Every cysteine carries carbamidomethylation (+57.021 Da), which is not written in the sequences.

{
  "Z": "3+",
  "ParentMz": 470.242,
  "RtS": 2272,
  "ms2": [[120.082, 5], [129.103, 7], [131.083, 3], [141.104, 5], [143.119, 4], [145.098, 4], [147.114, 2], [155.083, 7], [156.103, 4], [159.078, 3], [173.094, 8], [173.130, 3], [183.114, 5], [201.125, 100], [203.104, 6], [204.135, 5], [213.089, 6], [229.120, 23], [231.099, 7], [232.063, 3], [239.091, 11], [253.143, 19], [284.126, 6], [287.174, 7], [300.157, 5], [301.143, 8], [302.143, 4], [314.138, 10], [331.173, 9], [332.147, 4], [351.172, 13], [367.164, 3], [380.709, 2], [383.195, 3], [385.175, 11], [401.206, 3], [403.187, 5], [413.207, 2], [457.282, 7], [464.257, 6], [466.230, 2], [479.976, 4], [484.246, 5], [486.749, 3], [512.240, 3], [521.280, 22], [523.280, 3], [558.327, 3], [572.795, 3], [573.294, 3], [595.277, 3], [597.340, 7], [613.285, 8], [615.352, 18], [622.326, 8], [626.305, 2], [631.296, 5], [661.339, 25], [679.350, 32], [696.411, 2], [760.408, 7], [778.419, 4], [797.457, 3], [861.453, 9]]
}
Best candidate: DIATETVGTGIM(ox)GK (99%)
Modifications: oxidation on M12 | Elemental formula: C58H101N15O23S | Intensity explained: 75% | Source protein: Inositol polyphosphate 5-phosphatase OCRL (OCRL, Q01968) | Species: Homo sapiens | Neutral mass: 1407.704 Da
Assigned peaks: 129.103 (y1-H2O), 131.083 (internal-GT-CO), 145.098 (internal-AT-CO), 147.114 (y1), 155.083 (internal-AT-H2O), 159.078 (internal-GT), 173.094 (internal-AT), 201.125 (a2), 203.104 (internal-TE-CO), 204.135 (y2), 213.089 (internal-TE-H2O), 229.120 (b2), 231.099 (internal-TE), 287.174 (y3-CH4SO), 300.157 (b3), 314.138 (internal-TET-H2O), 331.173 (y7-H2O 2+), 332.147 (internal-TET), 351.172 (y3), 380.709 (y8-H2O 2+), 383.195 (b4-H2O), 401.206 (b4), 403.187 (internal-ATET), 457.282 (y5-CH4SO), 464.257 (y4), 512.240 (b5-H2O), 521.280 (y5), 558.327 (y6-CH4SO), 613.285 (b6-H2O), 615.352 (y7-CH4SO), 622.326 (y6), 631.296 (b6), 661.339 (y7-H2O), 679.350 (y7), 760.408 (y8-H2O), 778.419 (y8), 861.453 (y9-H2O)

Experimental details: The sample was sourced from Homo sapiens. Enzyme used for proteolysis: trypsin. Fragmentation was done with HCD.